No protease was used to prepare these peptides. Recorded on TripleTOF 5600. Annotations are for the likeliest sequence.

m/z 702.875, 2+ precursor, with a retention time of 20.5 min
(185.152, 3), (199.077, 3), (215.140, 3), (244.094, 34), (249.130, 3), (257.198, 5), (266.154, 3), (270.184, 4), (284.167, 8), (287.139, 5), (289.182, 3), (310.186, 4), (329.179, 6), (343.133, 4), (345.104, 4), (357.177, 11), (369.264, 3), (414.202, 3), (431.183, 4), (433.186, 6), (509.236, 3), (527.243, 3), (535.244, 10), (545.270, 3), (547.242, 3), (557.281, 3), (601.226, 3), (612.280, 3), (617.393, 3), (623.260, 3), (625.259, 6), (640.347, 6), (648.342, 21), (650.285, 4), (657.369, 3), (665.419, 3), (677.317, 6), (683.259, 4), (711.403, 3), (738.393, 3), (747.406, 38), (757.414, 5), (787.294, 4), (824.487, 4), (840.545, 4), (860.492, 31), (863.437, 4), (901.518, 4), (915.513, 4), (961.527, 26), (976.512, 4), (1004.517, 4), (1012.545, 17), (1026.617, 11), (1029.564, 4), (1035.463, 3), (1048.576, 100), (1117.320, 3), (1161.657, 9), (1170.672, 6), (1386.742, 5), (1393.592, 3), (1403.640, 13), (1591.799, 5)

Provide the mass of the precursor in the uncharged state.
It comes to 1403.735 Da, via (m/z − 1.00728) × 2.

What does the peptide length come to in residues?
The peptide has 14 residues.

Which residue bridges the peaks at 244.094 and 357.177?
Between the peaks lies a gap of 113.083, matching leucine or isoleucine (L/I), for which the residue mass is 113.084.

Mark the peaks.
  535.244 y(5)+
  648.342 y(6)+ +L
  747.406 y(7)+ +V
  860.492 y(8)+ +I
  961.527 y(9)+ +T
  1048.576 y(10)+ +S
  1161.657 y(11)+ +I
  244.094 b(3)+ +DGA
  357.177 b(4)+ +I
  545.270 b(6)+ +ST
  757.414 b(8)+ +IV
  1026.617 b(10)+ +LR
  1170.672 b(12)+ +GS
  527.243 b(6)-H2O+
  640.347 b(7)-H2O+
  329.179 a(4)+
  215.140 TI internal
  369.264 VLR internal

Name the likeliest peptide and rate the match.
DGAISTIVLRGSTD
Confidence: high, 99%
Competing matches: none found

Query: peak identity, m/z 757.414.
That peak, m/z 757.414, is b(8)+: the first 8 residues (DGAISTIV), charge 1+.

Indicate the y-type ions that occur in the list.
y5, y6, y7, y8, y9, y10 and y11.